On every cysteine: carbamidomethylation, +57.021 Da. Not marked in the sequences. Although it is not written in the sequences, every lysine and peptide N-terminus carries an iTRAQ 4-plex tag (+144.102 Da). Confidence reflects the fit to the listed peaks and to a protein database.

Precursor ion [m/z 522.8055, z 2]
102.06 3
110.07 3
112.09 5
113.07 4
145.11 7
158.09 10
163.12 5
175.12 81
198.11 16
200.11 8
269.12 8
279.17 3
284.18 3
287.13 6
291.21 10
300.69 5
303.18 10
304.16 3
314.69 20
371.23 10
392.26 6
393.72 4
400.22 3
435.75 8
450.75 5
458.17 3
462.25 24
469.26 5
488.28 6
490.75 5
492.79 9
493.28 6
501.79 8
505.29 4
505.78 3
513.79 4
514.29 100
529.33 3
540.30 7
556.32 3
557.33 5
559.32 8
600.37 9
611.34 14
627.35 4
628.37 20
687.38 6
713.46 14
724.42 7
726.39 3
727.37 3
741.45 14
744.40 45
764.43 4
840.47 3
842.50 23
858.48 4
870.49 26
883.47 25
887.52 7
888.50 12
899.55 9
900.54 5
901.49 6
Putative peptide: RGQAALER [99%]
Modified residues: only the fixed ones
Mass error: +0.6 ppm
Matched intensity: 67%
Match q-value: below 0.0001
Precursor neutral mass: 1043.596 Da
Stretches of unproven order: none
Annotation:
- 102.06: immonium E
- 112.09: immonium R-NH3
- 145.11: whole tag
- 158.09: y1-NH3
- 175.12: y1
- 279.17: b4²⁺
- 287.13: y2-NH3
- 304.16: y2
- 314.69: b5²⁺
- 371.23: b6²⁺
- 400.22: y3-NH3
- 435.75: b7²⁺
- 469.26: b3-NH3
- 488.28: y4
- 514.29: parent-NH3²⁺
- 529.33: a4
- 540.30: b4-NH3
- 557.33: b4
- 559.32: y5
- 600.37: a5
- 611.34: b5-NH3
- 628.37: b5
- 687.38: y6
- 713.46: a6
- 724.42: b6-NH3
- 726.39: y7-H2O
- 727.37: y7-NH3
- 741.45: b6
- 744.40: y7
- 842.50: a7
- 870.49: b7

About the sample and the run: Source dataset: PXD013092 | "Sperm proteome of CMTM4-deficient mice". The sample originates from Mus musculus. Experimental condition: material: sperm; itraq mix: Cmtm4 knockout and wild type. Digested with trypsin. Instrument of acquisition: Q Exactive.